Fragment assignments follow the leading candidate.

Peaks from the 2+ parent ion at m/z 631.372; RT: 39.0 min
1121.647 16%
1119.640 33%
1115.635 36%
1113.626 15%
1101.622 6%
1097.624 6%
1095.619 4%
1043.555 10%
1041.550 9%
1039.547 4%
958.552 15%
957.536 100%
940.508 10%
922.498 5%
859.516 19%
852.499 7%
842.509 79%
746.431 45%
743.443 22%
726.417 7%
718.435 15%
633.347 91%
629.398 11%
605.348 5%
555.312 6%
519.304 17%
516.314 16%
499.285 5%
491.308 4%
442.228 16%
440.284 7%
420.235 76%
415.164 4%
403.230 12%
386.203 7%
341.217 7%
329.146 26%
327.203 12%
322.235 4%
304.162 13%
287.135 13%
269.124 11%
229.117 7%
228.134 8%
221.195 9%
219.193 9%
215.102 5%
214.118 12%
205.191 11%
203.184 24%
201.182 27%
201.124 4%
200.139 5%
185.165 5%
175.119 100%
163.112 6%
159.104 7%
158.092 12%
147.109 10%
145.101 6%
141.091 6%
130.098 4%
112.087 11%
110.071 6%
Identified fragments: 175.119: y1; 304.162: y2; 403.230: y3; 516.314: y4; 629.398: y5; 743.443: y6; 842.509: y7; 420.235: b1; 519.304: b2; 633.347: b3; 746.431: b4; 859.516: b5; 158.092: y1-NH3; 287.135: y2-NH3; 386.203: y3-NH3; 499.285: y4-NH3; 726.417: y6-NH3; 491.308: a2; 718.435: a4; 200.139: int NI-CO; 201.124: int VE-CO; 214.118: int VN; 228.134: int NI; 229.117: int VE; 327.203: int VNI; 341.217: int NIL; 440.284: int VNIL; 112.087: imm(R-NH3)
Top hit: (itraq8)-DVNILVER
Confidence: 99%
Modifications: an iTRAQ 8-plex tag on the N-terminus
Chemical formula: C48[13C]7H96N15[15N]O17
Cleavages seen: 7 of 7
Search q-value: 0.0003
Protein's organism: Capra hircus
Observed mass: 1260.729 Da

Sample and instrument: The sample was prepared from Capra hircus. Sample details: strain: Anhui white goat; material: ovary; itraq mix: prepubertal and pubertal ovaries. The proteins had been digested by trypsin. Analysis was carried out on Q Exactive HF.